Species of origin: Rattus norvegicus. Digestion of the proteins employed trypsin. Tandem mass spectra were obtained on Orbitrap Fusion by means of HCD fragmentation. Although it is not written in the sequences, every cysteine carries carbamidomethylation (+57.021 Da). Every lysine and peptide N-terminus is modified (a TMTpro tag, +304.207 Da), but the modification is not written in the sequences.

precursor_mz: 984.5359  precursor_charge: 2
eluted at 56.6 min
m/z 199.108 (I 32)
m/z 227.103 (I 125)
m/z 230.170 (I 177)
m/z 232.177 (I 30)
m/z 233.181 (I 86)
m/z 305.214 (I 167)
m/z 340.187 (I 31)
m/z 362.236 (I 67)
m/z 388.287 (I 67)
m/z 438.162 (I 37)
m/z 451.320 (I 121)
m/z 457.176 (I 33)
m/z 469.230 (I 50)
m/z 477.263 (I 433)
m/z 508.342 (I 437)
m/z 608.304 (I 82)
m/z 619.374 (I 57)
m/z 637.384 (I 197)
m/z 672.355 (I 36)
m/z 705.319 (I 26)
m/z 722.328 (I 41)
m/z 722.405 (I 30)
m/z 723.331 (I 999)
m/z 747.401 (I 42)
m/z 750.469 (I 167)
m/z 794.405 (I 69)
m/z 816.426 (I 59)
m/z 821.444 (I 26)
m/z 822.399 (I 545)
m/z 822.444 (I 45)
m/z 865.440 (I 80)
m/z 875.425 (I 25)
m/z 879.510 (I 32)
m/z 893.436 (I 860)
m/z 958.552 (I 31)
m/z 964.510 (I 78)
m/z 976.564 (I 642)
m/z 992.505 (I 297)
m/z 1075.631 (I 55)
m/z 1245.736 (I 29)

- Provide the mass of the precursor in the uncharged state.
  1967.057 Da [(m/z − 1.00728) × 2].

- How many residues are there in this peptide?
  13 residues.

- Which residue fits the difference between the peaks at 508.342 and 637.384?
  The spacing of 129.042 matches glutamate (E), whose residue mass is 129.043.

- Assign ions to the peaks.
  y1 (451.320), y2 (508.342), y3 (637.384), y4 (750.469), y5 (879.510), y6 (976.564), y7 (1075.631), y9 (1245.736), b1 (362.236), b2 (477.263), b3 (608.304), b4 (723.331), b5 (822.399), b6 (893.436), b7 (992.505), y3-H2O (619.374), y6-H2O (958.552), b4-H2O (705.319), b6-H2O (875.425), a5 (794.405), a6 (865.440), a7 (964.510), internal PE-CO (199.108), internal PE (227.103), internal PEI (340.187), internal PEIE (469.230), cleaved tag (305.214)

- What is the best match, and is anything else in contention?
  GDMDVAVPEIEGK
Posterior probability: 99%